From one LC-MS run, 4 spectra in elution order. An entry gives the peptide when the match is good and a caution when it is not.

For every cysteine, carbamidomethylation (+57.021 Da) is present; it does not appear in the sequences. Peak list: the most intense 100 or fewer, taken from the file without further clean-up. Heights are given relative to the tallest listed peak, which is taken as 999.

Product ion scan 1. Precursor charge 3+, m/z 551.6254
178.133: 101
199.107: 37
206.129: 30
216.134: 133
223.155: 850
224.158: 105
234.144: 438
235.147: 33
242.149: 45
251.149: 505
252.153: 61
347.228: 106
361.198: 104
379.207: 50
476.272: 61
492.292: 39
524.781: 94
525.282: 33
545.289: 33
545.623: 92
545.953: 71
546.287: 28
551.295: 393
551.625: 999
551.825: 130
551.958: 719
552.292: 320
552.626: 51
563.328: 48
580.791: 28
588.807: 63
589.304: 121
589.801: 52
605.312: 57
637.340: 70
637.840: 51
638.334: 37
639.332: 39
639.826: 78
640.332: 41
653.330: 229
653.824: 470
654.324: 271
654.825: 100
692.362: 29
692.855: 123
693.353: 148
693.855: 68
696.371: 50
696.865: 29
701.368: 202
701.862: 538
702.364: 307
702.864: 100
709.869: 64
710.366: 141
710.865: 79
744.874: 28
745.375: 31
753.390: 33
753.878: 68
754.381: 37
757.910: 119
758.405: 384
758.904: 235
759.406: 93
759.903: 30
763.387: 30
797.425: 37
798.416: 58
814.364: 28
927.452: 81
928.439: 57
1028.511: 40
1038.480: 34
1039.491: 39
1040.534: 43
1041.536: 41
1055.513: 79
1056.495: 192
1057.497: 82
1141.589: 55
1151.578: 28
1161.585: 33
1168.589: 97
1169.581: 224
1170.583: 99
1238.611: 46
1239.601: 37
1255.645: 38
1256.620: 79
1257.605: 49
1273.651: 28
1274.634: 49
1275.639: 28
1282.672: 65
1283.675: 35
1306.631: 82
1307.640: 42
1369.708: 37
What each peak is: 216.134 (y2-H2O), 223.155 (a2), 224.158 (a2 isotope), 234.144 (y2), 235.147 (y2 isotope), 242.149 (internal IQ), 251.149 (b2), 252.153 (b2 isotope), 347.228 (y3), 361.198 (b3-H2O), 379.207 (b3), 476.272 (y4), 492.292 (b4), 545.623 (precursor-NH3+++), 545.953 (precursor-NH3+++ isotope), 546.287 (precursor-NH3+++ 2nd isotope), 551.295 (precursor+++), 551.625 (precursor+++ isotope), 551.958 (precursor+++ 2nd isotope), 552.292 (precursor+++ 3rd isotope), 563.328 (b5), 580.791 (y10++), 588.807 (b10++), 589.304 (b10++ isotope), 589.801 (b10++ 2nd isotope), 605.312 (y5), 637.340 (y11++), 637.840 (y11++ isotope), 653.330 (b11++), 692.362 (y12-H2O++), 692.855 (y12-NH3++), 693.353 (y12-NH3++ isotope), 693.855 (y12-NH3++ 2nd isotope), 701.368 (y12++), 709.869 (b12++), 710.366 (b12++ isotope), 710.865 (b12++ 2nd isotope), 744.874 (b13-NH3++), 745.375 (b13-NH3++ isotope), 753.390 (b13++), 757.910 (y13++), 758.405 (y13++ isotope), 758.904 (y13++ 2nd isotope), 759.406 (y13++ 3rd isotope)
Candidate: HIQLAVRNDEELSK via the M+1 peak
Confidence in the match: 85%

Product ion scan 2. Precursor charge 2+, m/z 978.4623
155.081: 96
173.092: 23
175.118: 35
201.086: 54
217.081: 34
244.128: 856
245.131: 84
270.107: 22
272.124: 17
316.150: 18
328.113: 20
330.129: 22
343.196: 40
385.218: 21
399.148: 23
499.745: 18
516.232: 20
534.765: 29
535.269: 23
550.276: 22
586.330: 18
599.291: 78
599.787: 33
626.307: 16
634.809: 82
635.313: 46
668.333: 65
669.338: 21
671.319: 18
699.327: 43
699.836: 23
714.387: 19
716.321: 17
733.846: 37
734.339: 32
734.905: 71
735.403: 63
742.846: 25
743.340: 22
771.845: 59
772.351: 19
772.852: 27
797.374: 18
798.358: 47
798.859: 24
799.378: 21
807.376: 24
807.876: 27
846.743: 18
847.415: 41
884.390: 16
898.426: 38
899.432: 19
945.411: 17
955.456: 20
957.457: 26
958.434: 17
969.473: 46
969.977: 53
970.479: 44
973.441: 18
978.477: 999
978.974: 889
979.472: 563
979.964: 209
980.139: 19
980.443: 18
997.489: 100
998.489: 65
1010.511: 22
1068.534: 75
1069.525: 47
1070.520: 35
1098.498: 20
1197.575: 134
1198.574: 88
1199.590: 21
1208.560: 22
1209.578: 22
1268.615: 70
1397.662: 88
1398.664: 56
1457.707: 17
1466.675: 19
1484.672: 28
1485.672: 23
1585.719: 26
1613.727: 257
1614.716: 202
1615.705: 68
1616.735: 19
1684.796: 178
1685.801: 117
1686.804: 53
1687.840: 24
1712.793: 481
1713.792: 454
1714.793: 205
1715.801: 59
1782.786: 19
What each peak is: 155.081 (internal PG), 173.092 (internal AE-CO), 201.086 (internal AE), 217.081 (internal ES), 244.128 (y3), 245.131 (y3 isotope), 272.124 (internal AEA), 316.150 (internal SEV), 330.129 (internal EAE), 343.196 (y4), 385.218 (b3), 534.765 (b10++), 535.269 (b10++ isotope), 599.291 (b11++), 599.787 (b11++ isotope), 626.307 (b12-NH3++), 634.809 (b12++), 635.313 (b12++ isotope), 668.333 (b6), 669.338 (b6 isotope), 699.327 (b13++), 733.846 (b14-H2O++), 742.846 (b14++), 797.374 (b7), 798.358 (b15-H2O++), 798.859 (b15-H2O++ isotope), 807.376 (b15++), 807.876 (b15++ isotope), 898.426 (b8), 899.432 (b8 isotope), 969.473 (precursor-H2O++), 969.977 (precursor-H2O++ isotope), 970.479 (precursor-H2O++ 2nd isotope), 997.489 (b9), 998.489 (b9 isotope), 1068.534 (b10), 1197.575 (b11), 1198.574 (b11 isotope), 1268.615 (b12), 1397.662 (b13), 1398.664 (b13 isotope), 1466.675 (b14-H2O), 1484.672 (b14), 1485.672 (b14 isotope), 1613.727 (b15), 1684.796 (a16), 1685.801 (a16 isotope), 1686.804 (a16 2nd isotope), 1712.793 (b16), 1713.792 (b16 isotope), 1714.793 (b16 2nd isotope), 1715.801 (b16 3rd isotope)
Candidate: LDRPADETVAEAESEVPGA
Confidence in the match: 75%

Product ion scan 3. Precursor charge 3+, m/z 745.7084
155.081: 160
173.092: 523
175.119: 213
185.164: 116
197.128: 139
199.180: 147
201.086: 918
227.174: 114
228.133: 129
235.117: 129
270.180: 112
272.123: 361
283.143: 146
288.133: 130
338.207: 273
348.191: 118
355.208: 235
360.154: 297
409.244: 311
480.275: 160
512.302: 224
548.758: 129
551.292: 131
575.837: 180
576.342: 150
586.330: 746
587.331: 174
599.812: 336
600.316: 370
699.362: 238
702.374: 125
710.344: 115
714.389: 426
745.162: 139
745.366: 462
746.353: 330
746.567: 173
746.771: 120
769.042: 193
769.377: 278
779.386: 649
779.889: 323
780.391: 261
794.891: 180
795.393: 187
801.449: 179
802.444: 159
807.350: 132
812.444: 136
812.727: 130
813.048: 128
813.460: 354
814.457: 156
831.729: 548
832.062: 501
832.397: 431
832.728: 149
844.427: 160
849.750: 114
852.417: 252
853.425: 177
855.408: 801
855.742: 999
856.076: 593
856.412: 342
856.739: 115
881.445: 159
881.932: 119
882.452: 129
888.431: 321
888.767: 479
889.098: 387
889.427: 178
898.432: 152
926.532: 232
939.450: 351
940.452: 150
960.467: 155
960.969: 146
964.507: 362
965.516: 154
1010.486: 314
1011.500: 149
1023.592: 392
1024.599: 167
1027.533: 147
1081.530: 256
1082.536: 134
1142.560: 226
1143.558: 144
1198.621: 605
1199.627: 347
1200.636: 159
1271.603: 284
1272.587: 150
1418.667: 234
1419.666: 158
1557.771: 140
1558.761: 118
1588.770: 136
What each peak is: 173.092 (a2), 201.086 (b2), 270.180 (internal LVG), 272.123 (b3), 348.191 (internal AYL), 355.208 (y3), 699.362 (y6), 794.891 (y14++), 795.393 (y14++ isotope), 812.444 (y7), 844.427 (y15++), 964.507 (b9), 965.516 (b9 isotope), 1027.533 (y9), 1142.560 (y10), 1143.558 (y10 isotope), 1271.603 (y11), 1418.667 (y12), 1419.666 (y12 isotope), 1588.770 (y14)
Candidate: AEAYLVGLFEDTNLCAIHAK
Confidence in the match: 99%

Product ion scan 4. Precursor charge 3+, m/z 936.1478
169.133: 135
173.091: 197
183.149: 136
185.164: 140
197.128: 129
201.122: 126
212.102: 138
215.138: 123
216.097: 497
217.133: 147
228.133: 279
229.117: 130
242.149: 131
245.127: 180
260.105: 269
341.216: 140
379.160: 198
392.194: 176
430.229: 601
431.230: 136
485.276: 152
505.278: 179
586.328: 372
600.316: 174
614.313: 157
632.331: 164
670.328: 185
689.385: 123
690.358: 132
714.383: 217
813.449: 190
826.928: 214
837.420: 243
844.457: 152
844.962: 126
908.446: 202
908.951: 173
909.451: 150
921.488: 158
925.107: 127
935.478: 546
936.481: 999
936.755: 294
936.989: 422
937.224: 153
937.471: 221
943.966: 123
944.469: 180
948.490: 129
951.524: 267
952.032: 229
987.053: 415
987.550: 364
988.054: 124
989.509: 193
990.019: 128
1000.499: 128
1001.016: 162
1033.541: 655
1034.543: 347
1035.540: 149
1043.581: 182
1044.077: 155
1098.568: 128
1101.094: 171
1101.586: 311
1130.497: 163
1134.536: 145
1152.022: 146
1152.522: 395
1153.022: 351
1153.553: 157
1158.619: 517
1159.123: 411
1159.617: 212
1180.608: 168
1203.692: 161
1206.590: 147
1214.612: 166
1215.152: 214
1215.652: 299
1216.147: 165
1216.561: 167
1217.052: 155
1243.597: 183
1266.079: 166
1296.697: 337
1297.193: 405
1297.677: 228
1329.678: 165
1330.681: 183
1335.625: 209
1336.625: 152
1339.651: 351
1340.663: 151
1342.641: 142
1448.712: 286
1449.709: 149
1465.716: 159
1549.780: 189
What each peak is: 173.091 (b2), 201.122 (y2-NH3), 908.446 (y16++), 908.951 (y16++ isotope), 909.451 (y16++ 2nd isotope), 943.966 (y17++), 944.469 (y17++ isotope), 1000.499 (y18++), 1206.590 (y10), 1335.625 (y11), 1336.625 (y11 isotope), 1448.712 (y12), 1449.709 (y12 isotope)
Candidate: TAEPFFLLAGPNVIESEDHILYMAK via the M+1 peak
Confidence in the match: 80%

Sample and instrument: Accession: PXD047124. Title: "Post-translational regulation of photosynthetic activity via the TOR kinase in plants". Taxonomy: Nicotiana benthamiana. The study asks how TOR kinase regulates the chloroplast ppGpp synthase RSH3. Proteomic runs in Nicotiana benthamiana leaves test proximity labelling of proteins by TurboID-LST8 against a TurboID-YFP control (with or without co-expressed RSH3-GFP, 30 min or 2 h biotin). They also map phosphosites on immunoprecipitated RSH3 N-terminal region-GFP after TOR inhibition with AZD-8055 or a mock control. Sample details: material: leaf; treatment: vehicle (DMSO). Peptides were generated by digestion with trypsin. The measurements used Q Exactive as the mass spectrometer and HCD for fragmentation.